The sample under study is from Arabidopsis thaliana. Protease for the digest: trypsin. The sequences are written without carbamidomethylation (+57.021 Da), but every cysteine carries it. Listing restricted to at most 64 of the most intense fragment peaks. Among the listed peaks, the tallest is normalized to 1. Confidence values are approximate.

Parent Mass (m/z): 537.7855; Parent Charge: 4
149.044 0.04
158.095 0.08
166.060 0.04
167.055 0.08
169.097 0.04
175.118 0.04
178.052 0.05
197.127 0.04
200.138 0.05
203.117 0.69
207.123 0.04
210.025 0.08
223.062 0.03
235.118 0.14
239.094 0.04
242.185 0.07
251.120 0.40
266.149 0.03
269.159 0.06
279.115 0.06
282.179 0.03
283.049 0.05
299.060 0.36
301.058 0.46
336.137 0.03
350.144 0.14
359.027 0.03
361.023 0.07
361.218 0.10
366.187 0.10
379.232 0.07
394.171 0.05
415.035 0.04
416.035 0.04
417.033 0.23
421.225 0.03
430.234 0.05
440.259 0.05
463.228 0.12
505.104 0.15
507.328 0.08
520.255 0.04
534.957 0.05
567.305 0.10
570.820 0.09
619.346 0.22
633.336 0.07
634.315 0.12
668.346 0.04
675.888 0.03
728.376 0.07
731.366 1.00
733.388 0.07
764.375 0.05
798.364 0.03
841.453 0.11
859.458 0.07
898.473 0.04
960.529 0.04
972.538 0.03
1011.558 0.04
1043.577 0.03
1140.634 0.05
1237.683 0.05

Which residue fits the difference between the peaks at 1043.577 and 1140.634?
The residue matching the gap of 97.057 is proline (P), residue mass 97.053.

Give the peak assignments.
  175.118 y1
  361.218 y3
  634.315 y6
  731.366 y7
  366.187 y7++
  859.458 y8
  430.234 y8++
  972.538 y9
  1043.577 y10
  1140.634 y11
  570.820 y11++
  1237.683 y12
  619.346 y12++
  675.888 y13++
  534.957 y15+++
  567.305 y16+++
  279.115 b2
  336.137 b3
  798.364 b7
  841.453 y8-H2O
  421.225 y8-H2O++
  251.120 a2
  169.097 int PA
  207.123 int PH-CO
  235.118 int PH
  242.185 int LK
  266.149 int PPA
  282.179 int PAL
  350.144 int PHD
  379.232 int LPPA
  463.228 int IPHD
  507.328 int PPALK

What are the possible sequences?
FMGIPHDLPPALKPGTDVSR
Probability: 0.99

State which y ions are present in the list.
y1, y3, y6, y7, y8, y9, y10, y11, y12, y13, y15 and y16.

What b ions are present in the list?
b2, b3 and b7.

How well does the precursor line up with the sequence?
-3.2 ppm, based on a calculated m/z of 537.7872.